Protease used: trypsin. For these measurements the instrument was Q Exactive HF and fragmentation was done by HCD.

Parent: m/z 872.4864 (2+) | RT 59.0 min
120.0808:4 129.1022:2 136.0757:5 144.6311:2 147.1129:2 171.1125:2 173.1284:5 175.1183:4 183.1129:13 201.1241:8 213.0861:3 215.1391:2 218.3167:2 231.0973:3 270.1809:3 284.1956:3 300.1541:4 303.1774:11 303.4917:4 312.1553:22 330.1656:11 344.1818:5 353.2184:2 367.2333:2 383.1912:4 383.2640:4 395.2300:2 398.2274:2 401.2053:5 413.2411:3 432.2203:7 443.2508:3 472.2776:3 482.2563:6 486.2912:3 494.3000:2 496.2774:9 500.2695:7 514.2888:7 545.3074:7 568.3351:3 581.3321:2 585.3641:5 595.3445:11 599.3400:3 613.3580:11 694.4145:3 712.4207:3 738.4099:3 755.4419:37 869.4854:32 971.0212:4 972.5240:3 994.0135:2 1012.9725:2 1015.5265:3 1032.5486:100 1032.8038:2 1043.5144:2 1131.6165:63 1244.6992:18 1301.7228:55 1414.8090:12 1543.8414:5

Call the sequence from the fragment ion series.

Since the precursor at m/z 872.4864 has charge 2+, its neutral mass is 1742.958 Da.

We read the y series from the C-terminus, starting from water plus a proton (19.018):
y1 175.1183: +156.1005 = R
y2 303.1774: +128.0591 = Q
y3 432.2203: +129.0429 = E
y4 545.3074: +113.0871 = L/I
y6 755.4419: +210.1345 = a gap (could be L/I + P, in either order)
y7 869.4854: +114.0435 = N
y8 1032.5486: +163.0632 = Y
y9 1131.6165: +99.0679 = V
y10 1244.6992: +113.0827 = L/I
y11 1301.7228: +57.0236 = G
y12 1414.8090: +113.0862 = L/I
y13 1543.8414: +129.0324 = E
Beyond the last y ion, up to the whole peptide (MH+): 200.12 = a gap (could be L/I + S, or T + V, in either order)

Reading the b ions from the N-terminus, with a proton (1.007) as the start:
b2 201.1241: +200.1168 = a gap (could be L/I + S, or T + V, in either order)
b3 330.1656: +129.0415 = E
b4 443.2508: +113.0852 = L/I
b5 500.2695: +57.0187 = G
b6 613.3580: +113.0885 = L/I
b7 712.4207: +99.0627 = V

Result: {200.1168}ELGLVYN{210.1345}LEQR, incomplete where a mass is shown. Mass does not tell L from I, so L stands for either.

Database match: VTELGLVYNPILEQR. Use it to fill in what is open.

Gap 200.1168 -> VT (200.116)
Gap 210.1345 -> PI (210.137)
Calculated mass 1742.957 Da; observed 1742.958 Da.

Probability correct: 99%
Labelled peaks:
1032.5486,y8
1131.6165,y9
1301.7228,y11
755.4419,y6
869.4854,y7
312.1553,b3-H2O
1244.6992,y10
183.1129,b2-H2O
1414.8090,y12
613.3580,b6
595.3445,b6-H2O
303.1774,y2
330.1656,b3
201.1241,b2
500.2695,b5
432.2203,y3
545.3074,y4
482.2563,b5-H2O
344.1818,int TEL
173.1284,a2
136.0757,imm. Y
1543.8414,y13
585.3641,a6
401.2053,int TELG
175.1183,y1
383.2640,int LGLV
300.1541,int ELG
1015.5265,y8-NH3
738.4099,y6-NH3
231.0973,int TE
413.2411,int ELGL
694.4145,b7-H2O
712.4207,b7
270.1809,int GLV
284.1956,int LGL
213.0861,int TE-H2O
472.2776,a5
443.2508,b4
581.3321,int PILEQ
171.1125,int LG